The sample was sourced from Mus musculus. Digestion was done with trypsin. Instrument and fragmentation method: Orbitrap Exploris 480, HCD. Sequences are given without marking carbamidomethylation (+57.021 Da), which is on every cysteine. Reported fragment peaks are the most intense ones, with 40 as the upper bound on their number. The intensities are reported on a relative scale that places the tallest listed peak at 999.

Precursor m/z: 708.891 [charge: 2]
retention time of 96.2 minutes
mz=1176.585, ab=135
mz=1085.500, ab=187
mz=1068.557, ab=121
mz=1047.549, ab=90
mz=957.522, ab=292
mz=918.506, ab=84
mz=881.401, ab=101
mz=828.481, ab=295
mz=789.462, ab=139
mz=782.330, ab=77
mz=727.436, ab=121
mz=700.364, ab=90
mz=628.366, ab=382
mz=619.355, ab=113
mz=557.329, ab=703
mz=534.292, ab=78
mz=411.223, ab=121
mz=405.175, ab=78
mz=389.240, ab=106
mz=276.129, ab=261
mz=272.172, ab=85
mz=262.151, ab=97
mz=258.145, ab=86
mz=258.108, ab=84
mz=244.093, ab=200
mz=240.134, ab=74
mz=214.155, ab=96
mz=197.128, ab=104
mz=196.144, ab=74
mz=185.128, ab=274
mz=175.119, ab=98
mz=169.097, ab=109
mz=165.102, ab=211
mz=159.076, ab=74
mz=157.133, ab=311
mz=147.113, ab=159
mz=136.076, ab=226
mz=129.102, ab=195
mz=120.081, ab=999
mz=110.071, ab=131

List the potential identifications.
{"ALFQETVAPAIEK": 0.99}

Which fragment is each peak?
immonium F	120.08
y1-H2O+	129.10
y1+	147.11
a2+	157.13
int AP	169.10
b2+	185.13
int APA	240.13
int QE	258.11
y2-H2O+	258.15
y3+	389.24
int FQE	405.18
int PAIE	411.22
y10-H2O++	534.29
y5+	557.33
y6+	628.37
y7+	727.44
y8+	828.48
y10-NH3+	1068.56

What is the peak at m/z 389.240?
The ion observed at m/z 389.240 is y3+. It represents the last 3 residues (IEK), charge 1+.

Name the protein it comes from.
Large ribosomal subunit protein mL41 (Mrpl41, Q9CQN7), residues 88 to 100.

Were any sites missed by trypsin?
No.

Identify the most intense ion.
At m/z 120.081: immonium F, corresponding to the immonium ion of phenylalanine.